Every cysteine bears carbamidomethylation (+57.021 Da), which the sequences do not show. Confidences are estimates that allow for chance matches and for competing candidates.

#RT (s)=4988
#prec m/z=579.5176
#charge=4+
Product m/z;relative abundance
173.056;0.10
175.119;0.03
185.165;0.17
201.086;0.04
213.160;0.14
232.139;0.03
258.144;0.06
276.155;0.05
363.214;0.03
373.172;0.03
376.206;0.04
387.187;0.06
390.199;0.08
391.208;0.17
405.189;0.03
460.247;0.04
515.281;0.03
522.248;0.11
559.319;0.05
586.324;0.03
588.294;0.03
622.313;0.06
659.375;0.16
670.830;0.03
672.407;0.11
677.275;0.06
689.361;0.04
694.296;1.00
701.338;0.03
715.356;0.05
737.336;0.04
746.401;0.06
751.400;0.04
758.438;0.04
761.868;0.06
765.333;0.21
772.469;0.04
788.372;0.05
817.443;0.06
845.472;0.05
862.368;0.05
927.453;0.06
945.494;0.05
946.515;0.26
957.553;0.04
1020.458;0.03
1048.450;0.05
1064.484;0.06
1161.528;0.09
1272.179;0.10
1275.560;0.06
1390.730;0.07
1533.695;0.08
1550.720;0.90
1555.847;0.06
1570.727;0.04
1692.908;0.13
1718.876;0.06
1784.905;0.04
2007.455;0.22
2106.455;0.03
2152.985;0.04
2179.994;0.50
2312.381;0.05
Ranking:
1. RYAMGDAPDYDRSQWLNEK [fairly confident]
Molecular formula: C100H147N29O33S; Calculated monoisotopic mass: 2314.0437 Da; Backbone bonds with an ion: 8 of 18; Stretches of unproven order: R1-A3, G5-D6, P8-Y10, D11-Q14, W15-L16, E18-K19
Marked peaks:
173.056,internal-GD
258.144,y2-H2O
276.155,y2
363.214,a3
373.172,y3-NH3
390.199,y3
391.208,b3
522.248,b4
588.294,y9++
677.275,b6-NH3
689.361,y5
694.296,b6
737.336,a7
765.333,b7
1020.458,b17++
1533.695,y12-NH3
1550.720,y12

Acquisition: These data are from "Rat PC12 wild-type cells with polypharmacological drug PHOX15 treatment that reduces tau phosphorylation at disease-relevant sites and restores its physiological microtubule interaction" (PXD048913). The sample is from Rattus norvegicus. The study tests whether the 2-phenyloxazole compound PHOX15, which inhibits tau aggregation and the tau kinases GSK3β and Cdk5, changes protein levels and phosphorylation in neuronal cells. Neuronally differentiated rat PC12 cells were treated with PHOX15 or DMSO carrier and analysed by label-free proteomics and TiO2-enriched phosphoproteomics. The proteins were cleaved with trypsin. For these measurements the instrument was Q Exactive.